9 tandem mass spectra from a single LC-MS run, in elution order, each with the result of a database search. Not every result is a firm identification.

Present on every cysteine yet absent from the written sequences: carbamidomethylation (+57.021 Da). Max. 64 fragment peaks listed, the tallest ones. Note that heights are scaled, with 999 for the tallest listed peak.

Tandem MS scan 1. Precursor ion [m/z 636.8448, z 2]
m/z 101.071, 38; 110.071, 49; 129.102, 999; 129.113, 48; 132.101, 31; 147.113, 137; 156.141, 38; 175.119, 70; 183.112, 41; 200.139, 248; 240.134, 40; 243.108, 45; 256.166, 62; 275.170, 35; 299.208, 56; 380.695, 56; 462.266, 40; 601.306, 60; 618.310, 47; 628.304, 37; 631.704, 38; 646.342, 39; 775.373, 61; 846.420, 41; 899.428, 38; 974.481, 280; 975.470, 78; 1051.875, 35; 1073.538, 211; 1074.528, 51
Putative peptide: AKVGAAEEELQK
How sure: firm
Monoisotopic mass: 1271.6721 Da
Bond coverage: 6 of 11
Source protein: Ribosome-binding protein 1 (RRBP1, Q9P2E9)
Protein positions: 1158-1169
Species: Homo sapiens
Measured neutral mass: 1271.675 Da
Stretches of unproven order: A1-K2, G4-A5, A6-E7, E8-L10
Ions assigned: y1-H2O = 129.102 | y9 = 974.481 | b2 = 200.139 | y10 = 1073.538 | y1 = 147.113 | b3 = 299.208 | y7 = 846.420 | b2-NH3 = 183.112 | y5 = 646.342 | imm. Q = 101.071 | y2 = 275.170

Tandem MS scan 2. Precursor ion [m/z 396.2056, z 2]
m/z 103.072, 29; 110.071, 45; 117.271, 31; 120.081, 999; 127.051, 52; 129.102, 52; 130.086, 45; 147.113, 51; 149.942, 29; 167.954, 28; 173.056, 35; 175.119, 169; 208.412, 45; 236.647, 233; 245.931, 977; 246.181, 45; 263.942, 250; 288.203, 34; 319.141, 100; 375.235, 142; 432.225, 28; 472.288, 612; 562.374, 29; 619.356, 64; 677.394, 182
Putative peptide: GDFPSLR
How sure: firm
Monoisotopic mass: 790.3974 Da
Bond coverage: 5 of 6
Measured neutral mass: 790.397 Da
Stretches of unproven order: G1-D2
Ions assigned: imm. F = 120.081 | y4 = 472.288 | y4 2+ = 236.647 | y1 = 175.119 | y3 = 375.235 | y5 = 619.356 | b2 = 173.056 | y2 = 288.203

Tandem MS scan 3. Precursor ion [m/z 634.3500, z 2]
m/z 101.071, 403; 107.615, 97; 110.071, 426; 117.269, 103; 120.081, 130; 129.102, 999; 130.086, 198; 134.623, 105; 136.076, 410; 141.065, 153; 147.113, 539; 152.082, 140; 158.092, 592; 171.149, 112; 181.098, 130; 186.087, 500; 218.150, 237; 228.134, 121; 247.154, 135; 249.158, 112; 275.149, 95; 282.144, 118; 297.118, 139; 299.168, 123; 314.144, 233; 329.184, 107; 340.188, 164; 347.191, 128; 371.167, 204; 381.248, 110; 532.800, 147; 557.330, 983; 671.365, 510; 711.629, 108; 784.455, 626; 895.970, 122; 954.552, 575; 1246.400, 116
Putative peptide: NAQGIINPIEAK
How sure: good
Monoisotopic mass: 1266.6932 Da
Bond coverage: 9 of 11
Source protein: Tuftelin-interacting protein 11 (TFIP11, Q9UBB9)
Protein positions: 171-182
Species: Homo sapiens
Measured neutral mass: 1266.685 Da
Stretches of unproven order: N1-A2, P8-I9
Ions assigned: y1-H2O = 129.102 | y5 = 557.330 | y7 = 784.455 | a2 = 158.092 | y9 = 954.552 | y1 = 147.113 | y6 = 671.365 | b2 = 186.087 | imm. Q = 101.071 | y2 = 218.150 | b3 = 314.144 | b4 = 371.167 | y1-NH3 = 130.086 | internal PIE = 340.188 | b3-NH3 = 297.118 | y3 = 347.191 | internal QGI = 299.168 | internal IN = 228.134 | y3-H2O = 329.184

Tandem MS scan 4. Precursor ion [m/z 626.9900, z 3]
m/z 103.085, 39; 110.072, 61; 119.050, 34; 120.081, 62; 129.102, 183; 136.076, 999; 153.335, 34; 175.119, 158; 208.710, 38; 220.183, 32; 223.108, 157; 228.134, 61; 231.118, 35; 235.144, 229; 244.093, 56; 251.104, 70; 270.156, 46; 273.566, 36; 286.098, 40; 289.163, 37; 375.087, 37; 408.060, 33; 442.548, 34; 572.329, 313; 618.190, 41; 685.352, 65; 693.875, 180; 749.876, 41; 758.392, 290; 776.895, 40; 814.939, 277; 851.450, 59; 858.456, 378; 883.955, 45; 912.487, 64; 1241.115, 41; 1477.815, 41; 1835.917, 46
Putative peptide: YSLEQDIREKEEAIR
How sure: good
Monoisotopic mass: 1877.9483 Da
Bond coverage: 6 of 14
Source protein: Epidermal growth factor receptor substrate 15-like 1 (EPS15L1, Q9UBC2)
Protein positions: 401-415
Species: Homo sapiens
Measured neutral mass: 1877.948 Da
Stretches of unproven order: Q5-D6, I7-I14
Ions assigned: imm. Y = 136.076 | y14 2+ = 858.456 | y9 2+ = 572.329 | y12 2+ = 758.392 | y13 2+ = 814.939 | y11 2+ = 693.875 | y1 = 175.119 | a2 = 223.108 | b2 = 251.104 | internal QD = 244.093

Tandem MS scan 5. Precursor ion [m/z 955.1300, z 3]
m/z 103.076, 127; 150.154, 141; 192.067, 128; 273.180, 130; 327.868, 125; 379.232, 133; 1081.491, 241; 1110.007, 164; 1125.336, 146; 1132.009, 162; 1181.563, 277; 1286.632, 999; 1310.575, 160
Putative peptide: QYPLVTPNEERNVMEEGKDFQPSR
How sure: tentative
Measured neutral mass: 2862.368 Da
Ions assigned: y22 2+ = 1286.632 | y20 2+ = 1181.563 | y18 2+ = 1081.491 | y19 2+ = 1132.009

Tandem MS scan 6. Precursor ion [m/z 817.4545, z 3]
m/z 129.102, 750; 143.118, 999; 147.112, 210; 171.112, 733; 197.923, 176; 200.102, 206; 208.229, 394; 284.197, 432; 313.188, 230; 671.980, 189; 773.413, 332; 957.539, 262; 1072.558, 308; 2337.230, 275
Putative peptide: AVLAQLGCPIKNLDALENAQAIK
How sure: good
Monoisotopic mass: 2449.3363 Da
Bond coverage: 6 of 22
Source protein: NLR family member X1 (NLRX1, Q86UT6)
Protein positions: 637-659
Species: Homo sapiens
Measured neutral mass: 2449.342 Da
Stretches of unproven order: A1-V2, A4-L13, A15-L16, E17-I22
Ions assigned: a2 = 143.118 | y1-H2O = 129.102 | b2 = 171.112 | b3 = 284.197 | y7 = 773.413 | y10 = 1072.558 | y9 = 957.539 | internal LAQ = 313.188 | y1 = 147.112 | internal AQ = 200.102

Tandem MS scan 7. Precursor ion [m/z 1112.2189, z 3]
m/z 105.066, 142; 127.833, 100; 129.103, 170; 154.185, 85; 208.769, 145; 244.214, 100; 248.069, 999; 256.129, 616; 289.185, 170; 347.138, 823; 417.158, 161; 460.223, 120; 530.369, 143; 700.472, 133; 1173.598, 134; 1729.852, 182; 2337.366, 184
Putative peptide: SCVLFNCAALASQIAAEQNLDNDEGLKIAAK
How sure: tentative
Measured neutral mass: 3333.635 Da
Ions assigned: b2 = 248.069 | b3 = 347.138 | y3 = 289.185 | y1-H2O = 129.103 | internal NCAA = 417.158 | y5 = 530.369 | y11 = 1173.598 | y7 = 700.472 | b4 = 460.223

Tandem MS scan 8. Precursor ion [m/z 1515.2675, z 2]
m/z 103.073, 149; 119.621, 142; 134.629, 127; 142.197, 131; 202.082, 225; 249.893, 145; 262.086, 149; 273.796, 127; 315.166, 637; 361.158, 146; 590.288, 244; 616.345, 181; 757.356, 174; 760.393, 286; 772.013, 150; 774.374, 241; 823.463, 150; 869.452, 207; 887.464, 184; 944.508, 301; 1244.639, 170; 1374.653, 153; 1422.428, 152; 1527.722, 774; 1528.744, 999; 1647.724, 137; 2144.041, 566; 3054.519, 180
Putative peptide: SNLVGM(+15.99)GVIPLEYLPGENADALGLTGQER
How sure: good
Monoisotopic mass: 3028.5176 Da
Bond coverage: 8 of 28
Source protein: Cytoplasmic aconitate hydratase (ACO1, P21399)
Protein positions: 806-834
Species: Homo sapiens
Measured neutral mass: 3028.520 Da
Stretches of unproven order: S1-N2, V4-V8, P10-L14, P15-D20, A21-L22, G23-L24, T25-R29
Ions assigned: y15 = 1527.722 | b3 = 315.166 | y9 = 944.508 | y7 = 760.393 | y5 = 590.288 | b8 = 774.374 | b2 = 202.082 | b9-H2O = 869.452 | b9 = 887.464 | b8-NH3 = 757.356 | b9-CH4SO = 823.463 | internal GM(+15.99)G = 262.086

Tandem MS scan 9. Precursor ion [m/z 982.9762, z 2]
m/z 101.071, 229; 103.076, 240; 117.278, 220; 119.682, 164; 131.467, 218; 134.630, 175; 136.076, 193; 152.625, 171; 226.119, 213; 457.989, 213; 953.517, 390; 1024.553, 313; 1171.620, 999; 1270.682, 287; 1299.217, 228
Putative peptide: YGQCWVFAGVFNTFLR
How sure: good
Monoisotopic mass: 1963.9403 Da
Bond coverage: 4 of 15
Source protein: Coagulation factor XIII A chain (F13A1, P00488)
Protein positions: 312-327
Species: Homo sapiens
Measured neutral mass: 1963.938 Da
Stretches of unproven order: Y1-W5, G9-R16
Ions assigned: y10 = 1171.620 | y8 = 953.517 | y9 = 1024.553 | y11 = 1270.682 | imm. Q = 101.071 | imm. Y = 136.076

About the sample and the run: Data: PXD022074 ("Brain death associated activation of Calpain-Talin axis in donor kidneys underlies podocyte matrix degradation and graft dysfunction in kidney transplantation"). The sample analysed here came from Homo sapiens. Experimental condition: run type: fraction series; material: kidney cortex biopsy, pooled; fraction: gel slice 08. Enzyme used for proteolysis: trypsin. Measured on Q Exactive HF.